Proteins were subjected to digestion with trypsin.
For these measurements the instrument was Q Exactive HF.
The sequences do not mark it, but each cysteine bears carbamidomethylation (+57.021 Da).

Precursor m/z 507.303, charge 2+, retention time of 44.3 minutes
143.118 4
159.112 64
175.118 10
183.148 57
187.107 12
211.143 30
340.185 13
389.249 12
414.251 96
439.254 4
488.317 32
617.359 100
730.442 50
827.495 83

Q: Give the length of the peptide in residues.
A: Number of residues: 9.

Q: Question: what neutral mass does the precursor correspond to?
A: 1012.591 Da, from (m/z − 1.00728) × 2.

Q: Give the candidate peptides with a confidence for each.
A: SVPLEVITR
How sure: 99%

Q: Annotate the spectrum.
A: 617.359 -> y5, 414.251 -> y7^2, 827.495 -> y7, 159.112 -> a2, 183.148 -> internal PL-CO, 730.442 -> y6, 488.317 -> y4, 211.143 -> internal PL, 340.185 -> internal PLE, 389.249 -> y3, 187.107 -> b2, 175.118 -> y1, 439.254 -> internal VPLE